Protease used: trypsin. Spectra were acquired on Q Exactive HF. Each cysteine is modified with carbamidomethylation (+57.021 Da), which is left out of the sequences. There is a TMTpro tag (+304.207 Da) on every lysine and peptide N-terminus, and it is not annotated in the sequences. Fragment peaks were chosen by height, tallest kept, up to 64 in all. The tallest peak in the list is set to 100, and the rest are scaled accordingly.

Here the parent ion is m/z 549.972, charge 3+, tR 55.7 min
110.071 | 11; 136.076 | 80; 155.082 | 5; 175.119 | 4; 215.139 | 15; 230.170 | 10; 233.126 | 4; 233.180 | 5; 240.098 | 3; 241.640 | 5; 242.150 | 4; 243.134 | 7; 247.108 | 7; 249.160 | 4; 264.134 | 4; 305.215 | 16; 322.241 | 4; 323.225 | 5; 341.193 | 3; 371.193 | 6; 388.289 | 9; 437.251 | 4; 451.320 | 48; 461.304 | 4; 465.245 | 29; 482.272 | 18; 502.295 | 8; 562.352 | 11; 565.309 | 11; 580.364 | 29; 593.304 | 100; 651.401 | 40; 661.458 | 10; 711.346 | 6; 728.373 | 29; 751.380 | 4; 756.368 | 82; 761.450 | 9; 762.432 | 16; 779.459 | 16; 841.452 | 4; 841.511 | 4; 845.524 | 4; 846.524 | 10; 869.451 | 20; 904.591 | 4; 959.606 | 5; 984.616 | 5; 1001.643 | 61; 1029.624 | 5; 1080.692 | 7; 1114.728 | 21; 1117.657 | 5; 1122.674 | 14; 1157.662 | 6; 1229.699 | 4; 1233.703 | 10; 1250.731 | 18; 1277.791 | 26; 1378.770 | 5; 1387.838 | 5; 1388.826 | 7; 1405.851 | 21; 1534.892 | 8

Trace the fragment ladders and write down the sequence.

Precursor m/z 549.972 at 3+ works out to 1646.894 Da neutral mass.

In the y series, reading runs from the C-terminus and begins at water plus a proton (19.018):
y1 451.320: +432.302 = K(+304.21)
y2 580.364: +129.044 = E
y3 651.401: +71.037 = A
y4 779.459: +128.058 = Q
Step from the last y ion to MH+: 868.44 = an unread stretch

b series, N-terminal end first, starting from the mass of a proton (1.007):
b1 465.245: +464.238 = C(+57.02) with the terminal +304.21
b2 593.304: +128.059 = Q
b3 756.368: +163.064 = Y
b4 869.451: +113.083 = L/I

CQYLQAEK, calculated mass 1646.895 Da, is the peptide that was matched. The ladders do not distinguish L from I.

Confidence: confident, 99%
Labelled peaks:
451.320	y1
580.364	y2
651.401	y3
779.459	y4
465.245	b1
593.304	b2
756.368	b3
869.451	b4
562.352	y2-H2O
761.450	y4-H2O
762.432	y4-NH3
437.251	a1
565.309	a2
728.373	a3
841.452	a4
242.150	int(LQ)
136.076	Y immonium
305.215	cleaved tag